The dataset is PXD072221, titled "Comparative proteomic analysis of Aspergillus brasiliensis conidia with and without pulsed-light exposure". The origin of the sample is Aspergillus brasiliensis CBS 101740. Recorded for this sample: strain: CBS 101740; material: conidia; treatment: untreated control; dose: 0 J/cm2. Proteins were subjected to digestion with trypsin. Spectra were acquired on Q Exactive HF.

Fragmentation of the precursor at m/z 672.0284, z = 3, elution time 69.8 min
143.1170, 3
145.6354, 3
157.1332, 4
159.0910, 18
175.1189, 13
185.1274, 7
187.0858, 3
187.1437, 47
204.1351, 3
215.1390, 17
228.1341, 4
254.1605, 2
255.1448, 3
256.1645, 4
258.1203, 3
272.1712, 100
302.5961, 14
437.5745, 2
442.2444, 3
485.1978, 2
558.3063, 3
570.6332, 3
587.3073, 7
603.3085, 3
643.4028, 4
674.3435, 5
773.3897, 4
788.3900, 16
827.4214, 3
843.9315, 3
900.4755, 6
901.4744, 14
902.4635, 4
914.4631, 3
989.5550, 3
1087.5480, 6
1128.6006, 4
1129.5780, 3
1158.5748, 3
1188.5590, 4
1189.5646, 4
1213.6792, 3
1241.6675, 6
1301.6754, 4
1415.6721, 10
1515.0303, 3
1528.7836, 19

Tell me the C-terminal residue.
Arginine [R].

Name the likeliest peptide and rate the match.
TILNINRTDSLWSLDPR, near certain, 99%

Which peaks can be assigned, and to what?
imm(W) (159.09), y1 (175.12), a2 (187.14), b2 (215.14), internal LN (228.13), y2-H2O (254.16), y2-NH3 (255.14), y2 (272.17), y5 (587.31), y6 (773.39), y14++ (843.93), y15++ (900.48), b10 (1128.60), b11 (1241.67)

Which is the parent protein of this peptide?
linoleate 8R-lipoxygenase (ASPBRDRAFT_127895, A0A1L9UH05), residues 330 to 346.